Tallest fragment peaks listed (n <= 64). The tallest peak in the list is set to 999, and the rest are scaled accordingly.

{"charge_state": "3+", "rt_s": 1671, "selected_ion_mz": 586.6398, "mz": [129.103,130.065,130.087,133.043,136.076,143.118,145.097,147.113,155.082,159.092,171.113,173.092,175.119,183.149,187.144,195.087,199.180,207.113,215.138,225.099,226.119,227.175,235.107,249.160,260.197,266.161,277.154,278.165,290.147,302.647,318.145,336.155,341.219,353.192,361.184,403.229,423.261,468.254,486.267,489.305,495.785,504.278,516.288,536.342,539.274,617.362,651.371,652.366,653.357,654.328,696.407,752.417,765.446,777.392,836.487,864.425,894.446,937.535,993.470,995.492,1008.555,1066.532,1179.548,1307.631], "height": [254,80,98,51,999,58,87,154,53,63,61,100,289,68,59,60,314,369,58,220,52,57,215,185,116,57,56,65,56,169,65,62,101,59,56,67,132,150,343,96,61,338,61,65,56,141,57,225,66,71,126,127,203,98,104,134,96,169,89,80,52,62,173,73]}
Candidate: LLSHKWESC[Carbamidomethyl]ITLDR (99%)
Monoisotopic mass: 1756.8930 Da
Mass error: +2.6 ppm
Intensity explained: 32%
Backbone bonds with an ion: 11 of 13
Order taken from the database: S3-H4
Explained peaks: imm C(cam) = 133.04; imm W = 159.09; y1 = 175.12; a2 = 199.18; b2 = 227.18; y2 = 290.15; internal SHK = 353.19; y3 = 403.23; y4-H2O = 486.27; y4 = 504.28; internal SHKW = 539.27; y5 = 617.36; y10²⁺ = 654.33; b6 = 765.45; y6 = 777.39; y7 = 864.43; y8 = 993.47; y9 = 1179.55; y10 = 1307.63

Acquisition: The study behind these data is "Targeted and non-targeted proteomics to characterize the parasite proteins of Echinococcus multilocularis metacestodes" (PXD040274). Species sampled: Echinococcus multilocularis. Experimental condition: material: metacestode vesicle tissue; method: nanoLC C18, Q Exactive, data-dependent label-free. The digest was prepared with trypsin. Acquired with HCD fragmentation.